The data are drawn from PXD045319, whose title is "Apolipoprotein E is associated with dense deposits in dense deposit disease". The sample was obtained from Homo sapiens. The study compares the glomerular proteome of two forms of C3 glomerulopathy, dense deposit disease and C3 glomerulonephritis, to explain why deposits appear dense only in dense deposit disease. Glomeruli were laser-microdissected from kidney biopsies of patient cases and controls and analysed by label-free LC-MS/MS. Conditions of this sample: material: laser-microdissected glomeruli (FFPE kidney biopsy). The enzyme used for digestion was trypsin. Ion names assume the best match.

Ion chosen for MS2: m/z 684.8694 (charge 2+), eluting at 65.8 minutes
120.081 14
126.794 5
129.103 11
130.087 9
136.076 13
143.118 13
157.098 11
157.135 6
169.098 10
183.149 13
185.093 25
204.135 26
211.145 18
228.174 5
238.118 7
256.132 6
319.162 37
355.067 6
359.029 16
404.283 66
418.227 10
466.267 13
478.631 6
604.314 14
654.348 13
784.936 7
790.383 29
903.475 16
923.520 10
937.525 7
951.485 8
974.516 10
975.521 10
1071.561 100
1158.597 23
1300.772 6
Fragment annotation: 204.135 [y2 +GK], 319.162 [y3 +N[Deamidated]], 418.227 [y4 +V], 604.314 [y5 +W], 790.383 [y6 +W], 903.475 [y7 +L], 974.516 [y8 +A], 1071.561 [y9 +P], 1158.597 [y10 +S], 211.145 [b2 +LP], 466.267 [b5 +SPA], 129.103 [y1-H2O], 130.087 [y1-NH3], 183.149 [a2], 157.098 [int PS-CO], 169.098 [int PA], 185.093 [int PS], 238.118 [int SPA-H2O], 256.132 [int SPA], 975.521 [y8+i]
Proposed peptide: LPSPALWWVN[Deamidated]GK
Estimated confidence: 0.99
Modified residues: deamidation on N10 | Error: +0.3 ppm | Bonds covered: 9 of 11 | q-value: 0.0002 | Measured neutral mass: 1367.724 Da | Residues whose order the peaks leave open: L1-P2, G11-K12